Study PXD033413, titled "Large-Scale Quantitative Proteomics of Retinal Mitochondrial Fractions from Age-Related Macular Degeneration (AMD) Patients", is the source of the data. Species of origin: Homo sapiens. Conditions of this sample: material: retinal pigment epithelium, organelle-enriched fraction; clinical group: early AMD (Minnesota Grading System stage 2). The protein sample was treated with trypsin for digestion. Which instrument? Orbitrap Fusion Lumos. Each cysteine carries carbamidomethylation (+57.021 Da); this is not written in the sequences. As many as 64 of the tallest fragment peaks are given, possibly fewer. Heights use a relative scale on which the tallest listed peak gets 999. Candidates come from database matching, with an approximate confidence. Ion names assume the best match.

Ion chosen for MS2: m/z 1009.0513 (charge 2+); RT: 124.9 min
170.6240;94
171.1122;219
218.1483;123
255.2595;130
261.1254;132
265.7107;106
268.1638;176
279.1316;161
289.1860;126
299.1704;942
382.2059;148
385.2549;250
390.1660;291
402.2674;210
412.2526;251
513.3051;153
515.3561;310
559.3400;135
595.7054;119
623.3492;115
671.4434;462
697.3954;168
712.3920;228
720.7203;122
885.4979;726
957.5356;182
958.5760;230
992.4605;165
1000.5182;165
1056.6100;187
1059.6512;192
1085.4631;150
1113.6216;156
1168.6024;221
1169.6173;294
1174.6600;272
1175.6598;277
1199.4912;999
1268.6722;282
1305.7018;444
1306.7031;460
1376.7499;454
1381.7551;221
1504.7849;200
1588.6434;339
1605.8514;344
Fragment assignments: 171.1122 = b2 | 218.1483 = y2 | 289.1860 = y3 | 299.1704 = b3 | 402.2674 = y4 | 412.2526 = b4 | 513.3051 = b5 | 515.3561 = y5 | 623.3492 = b6-H2O | 671.4434 = y7 | 712.3920 = b7 | 958.5760 = y10 | 1059.6512 = y11 | 1174.6600 = y12 | 1175.6598 = y12 M+1 | 1305.7018 = y13 | 1306.7031 = y13 M+1 | 1376.7499 = y14 | 1504.7849 = y15 | 1605.8514 = y16
Peptide candidates:
#1 AVQLTQAMDTSTVGVLLAAK | 99%
Modifications: none | Molecular formula: C87H153N23O29S | Error: -2.2 ppm | Intensity explained: 50% | From protein: Protein transport protein Sec31A (SEC31A, O94979) | Organism: Homo sapiens | Stretches of unproven order: A1-V2, S11-V13, G14-V15, A19-K20